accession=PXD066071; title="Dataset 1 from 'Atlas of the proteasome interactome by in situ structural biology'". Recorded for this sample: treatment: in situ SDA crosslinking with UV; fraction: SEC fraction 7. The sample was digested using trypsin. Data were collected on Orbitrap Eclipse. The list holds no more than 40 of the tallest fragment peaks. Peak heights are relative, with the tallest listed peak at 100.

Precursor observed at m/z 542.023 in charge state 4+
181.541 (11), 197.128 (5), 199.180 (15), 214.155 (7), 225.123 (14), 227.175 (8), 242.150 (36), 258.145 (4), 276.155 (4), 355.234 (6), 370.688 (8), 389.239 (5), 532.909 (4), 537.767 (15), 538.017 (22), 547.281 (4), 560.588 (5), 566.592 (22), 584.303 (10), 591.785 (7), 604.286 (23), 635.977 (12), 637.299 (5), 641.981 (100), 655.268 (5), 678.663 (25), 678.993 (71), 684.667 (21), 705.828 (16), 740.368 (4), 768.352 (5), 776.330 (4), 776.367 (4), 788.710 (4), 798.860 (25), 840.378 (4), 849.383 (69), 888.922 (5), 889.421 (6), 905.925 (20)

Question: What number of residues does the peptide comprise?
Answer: Residue count: 18.

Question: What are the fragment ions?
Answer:
- y2 +EK, 276.155
- y3 +L, 389.239
- y6 +EEE, 776.367
- y10²⁺, 637.299
- y11²⁺ +H, 705.828
- y13²⁺ +GE, 798.860
- y13³⁺, 532.909
- y14²⁺ +T, 849.383
- y14³⁺, 566.592
- y15²⁺ +L, 905.925
- y15³⁺, 604.286
- y16³⁺ +L, 641.981
- y17³⁺ +Q, 684.667
- b2 +LQ, 242.150
- b3 +L, 355.234
- b15²⁺, 888.922
- y2-H2O, 258.145
- y14-H2O²⁺, 840.378
- b2-NH3, 225.123
- a2, 214.155
- prec-NH3⁴⁺, 537.767
- int LL-CO, 199.180
- int LL, 227.175
- prec-NH3⁴⁺+i, 538.017
- b15²⁺+i, 889.421

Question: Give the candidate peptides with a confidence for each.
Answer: LQLLTGEHRPEDEEELEK
Chance of being right: 99%
Alternatives: none

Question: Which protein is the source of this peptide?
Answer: Metaxin-1 (MTX1, Q13505), residues 300 to 317.

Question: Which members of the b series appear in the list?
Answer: b2, b3 and b15.

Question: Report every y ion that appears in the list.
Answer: y2, y3, y6, y10, y11, y13, y14, y15, y16 and y17.

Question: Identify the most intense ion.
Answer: The ion observed at m/z 641.981 is y16³⁺. It represents the last 16 residues (LLTGEHRPEDEEELEK), charge 3+.